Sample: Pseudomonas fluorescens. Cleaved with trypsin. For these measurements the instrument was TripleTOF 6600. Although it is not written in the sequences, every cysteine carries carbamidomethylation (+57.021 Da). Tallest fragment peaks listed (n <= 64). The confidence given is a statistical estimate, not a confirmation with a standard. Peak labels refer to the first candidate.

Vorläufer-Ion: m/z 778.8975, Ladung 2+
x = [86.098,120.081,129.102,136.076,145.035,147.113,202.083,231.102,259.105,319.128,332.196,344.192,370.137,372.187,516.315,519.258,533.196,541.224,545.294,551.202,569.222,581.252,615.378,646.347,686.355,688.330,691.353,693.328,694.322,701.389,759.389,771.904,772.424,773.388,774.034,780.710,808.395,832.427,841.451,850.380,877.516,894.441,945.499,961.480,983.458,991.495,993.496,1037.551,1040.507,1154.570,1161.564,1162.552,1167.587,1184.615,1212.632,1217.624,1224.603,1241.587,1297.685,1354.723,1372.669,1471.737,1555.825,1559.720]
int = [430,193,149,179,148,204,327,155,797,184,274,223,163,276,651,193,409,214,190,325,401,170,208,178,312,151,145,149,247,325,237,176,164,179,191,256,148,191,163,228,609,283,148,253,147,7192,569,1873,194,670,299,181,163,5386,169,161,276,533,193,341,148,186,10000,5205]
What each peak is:
* 147.11 = y1 +K
* 332.20 = y3 +GQ
* 516.32 = y5 +AI
* 615.38 = y6 +V
* 877.52 = y8 +VY
* 1037.55 = y9 +C
* 1184.62 = y10 +F
* 1297.69 = y11 +I
* 1354.72 = y12 +G
* 202.08 = b2 +NS
* 259.11 = b3 +G
* 372.19 = b4 +I
* 519.26 = b5 +F
* 1224.60 = b11
* 129.10 = y1-H2O
* 1167.59 = y10-NH3
* 344.19 = a4
* 86.10 = immonium L/I
* 120.08 = immonium F
* 136.08 = immonium Y
Best hit: NSGIFCVYVAIGQK as its M+1 isotope (confidence 0.90)
Modifications: only the fixed ones | Calculated mass: 1554.7864 Da | Share of listed intensity explained: 29% | Bond coverage: 9 of 13 | Measured neutral mass: 1555.780 Da (M+1 peak) | Order taken from the database: N1-S2, V7-Y8, A10-I11, G12-Q13